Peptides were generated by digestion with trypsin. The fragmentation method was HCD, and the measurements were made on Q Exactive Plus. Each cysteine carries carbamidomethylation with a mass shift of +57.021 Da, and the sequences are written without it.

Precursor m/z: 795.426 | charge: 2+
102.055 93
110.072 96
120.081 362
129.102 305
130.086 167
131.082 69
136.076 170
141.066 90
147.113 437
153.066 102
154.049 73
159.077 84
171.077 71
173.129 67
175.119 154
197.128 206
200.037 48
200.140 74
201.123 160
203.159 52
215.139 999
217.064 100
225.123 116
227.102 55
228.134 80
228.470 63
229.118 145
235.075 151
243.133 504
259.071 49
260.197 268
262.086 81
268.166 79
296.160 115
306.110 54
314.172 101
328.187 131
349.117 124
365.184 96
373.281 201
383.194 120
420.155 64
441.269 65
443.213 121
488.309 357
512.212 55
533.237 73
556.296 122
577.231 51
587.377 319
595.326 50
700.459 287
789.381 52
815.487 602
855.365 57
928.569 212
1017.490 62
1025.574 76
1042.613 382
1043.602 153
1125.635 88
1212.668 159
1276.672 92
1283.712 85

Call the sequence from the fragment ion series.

The neutral mass calculated from the precursor m/z 795.426 and charge 2+ is 1588.837 Da.

y series, read from the C-terminus, beginning at water plus a proton (19.018):
y1 147.113: +128.095 = K
y2 260.197: +113.084 = L/I
y3 373.281: +113.084 = L/I
y4 488.309: +115.028 = D
y5 587.377: +99.068 = V
y6 700.459: +113.082 = L/I
y7 815.487: +115.028 = D
y8 928.569: +113.082 = L/I
y9 1042.613: +114.044 = N
y11 1276.672: +234.059 = tentatively M(+15.99) + S, order unknown
From the end of the y ladder to the whole peptide (MH+): 313.17 = residues not identified by this step

From a start of one proton (1.007), the b ions read from the N-terminal end:
b2 243.133: +242.126 = tentatively E + L/I, or K + N, order unknown
b3 314.172: +71.039 = A

That gives [242.126]A[234.059]NLDLVDLLK; these steps do not settle the rest. Leu and Ile weigh the same, so both are written L.

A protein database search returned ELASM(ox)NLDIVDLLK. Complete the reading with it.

The gap of 242.126 is EL, calculated 242.127.
The gap of 234.059 is SM(ox), calculated 234.067.
Total: 1588.838 Da calculated, 1588.837 Da from the precursor.

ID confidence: 0.99
Annotated peaks: 147.113 is y1 +K, 260.197 is y2 +L, 373.281 is y3 +L, 488.309 is y4 +D, 587.377 is y5 +V, 700.459 is y6 +I, 815.487 is y7 +D, 928.569 is y8 +L, 1042.613 is y9 +N, 595.326 is y10++ +M(ox), 1276.672 is y11 +S, 243.133 is b2 +EL, 314.172 is b3 +A, 129.102 is y1-H2O, 130.086 is y1-NH3, 1283.712 is y12-CH4SO, 225.123 is b2-H2O, 296.160 is b3-H2O, 383.194 is b4-H2O, 102.055 is a1, 215.139 is a2, 131.082 is internal-AS-CO, 141.066 is internal-AS-H2O, 159.077 is internal-AS, 200.140 is internal-NL-CO, 201.123 is internal-LD-CO, 217.064 is internal-SM(ox)-H2O, 228.134 is internal-NL, 229.118 is internal-LD, 235.075 is internal-SM(ox), 262.086 is internal-M(ox)N, 306.110 is internal-ASM(ox), 328.187 is internal-DIV, 349.117 is internal-SM(ox)N, 420.155 is internal-ASM(ox)N, 441.269 is internal-LDIV, 443.213 is internal-DIVD